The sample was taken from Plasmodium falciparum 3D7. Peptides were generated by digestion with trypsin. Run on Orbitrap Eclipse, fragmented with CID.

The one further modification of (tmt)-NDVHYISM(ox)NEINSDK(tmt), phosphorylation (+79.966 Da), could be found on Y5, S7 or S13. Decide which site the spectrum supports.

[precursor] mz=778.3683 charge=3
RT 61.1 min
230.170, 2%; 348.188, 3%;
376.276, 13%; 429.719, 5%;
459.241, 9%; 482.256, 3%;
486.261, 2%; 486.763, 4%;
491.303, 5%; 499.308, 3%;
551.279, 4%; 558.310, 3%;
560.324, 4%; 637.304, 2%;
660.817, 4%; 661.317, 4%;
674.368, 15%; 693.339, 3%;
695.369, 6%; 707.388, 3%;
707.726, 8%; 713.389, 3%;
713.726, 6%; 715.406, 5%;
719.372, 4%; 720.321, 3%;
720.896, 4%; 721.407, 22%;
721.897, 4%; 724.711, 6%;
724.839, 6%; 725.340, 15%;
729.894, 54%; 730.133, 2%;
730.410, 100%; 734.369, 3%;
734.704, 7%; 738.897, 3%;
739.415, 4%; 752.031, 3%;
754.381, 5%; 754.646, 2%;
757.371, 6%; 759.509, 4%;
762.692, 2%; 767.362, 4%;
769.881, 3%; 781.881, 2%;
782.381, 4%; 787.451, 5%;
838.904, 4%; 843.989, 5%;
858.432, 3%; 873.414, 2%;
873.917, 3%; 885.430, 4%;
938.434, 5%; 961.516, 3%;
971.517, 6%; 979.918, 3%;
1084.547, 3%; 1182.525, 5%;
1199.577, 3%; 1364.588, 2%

A fit to b_10^2 at 724.839 and y_5 at 885.430 is obtained with S13 and not with S7. Modification at S13 explains b_5^2 at 429.719, b_10^2 at 724.839 and b_6 at 971.517; modification at Y5 does not. site: S13 | peptide: (tmt)-NDVHYISM(ox)NEINS(ph)DK(tmt).

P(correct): 99%
Peak assignments:
- y_1, 376.276
- y_2, 491.303
- y_5, 885.430
- b_2, 459.241
- b_3, 558.310
- b_4, 695.369
- b_4^2, 348.188
- b_5, 858.432
- b_5^2, 429.719
- b_6, 971.517
- b_6^2, 486.261
- b_10^2, 724.839
- y_3-H3PO4, 560.324
- y_4-H3PO4, 674.368
- y_5-H3PO4, 787.451
- cleaved tag, 230.170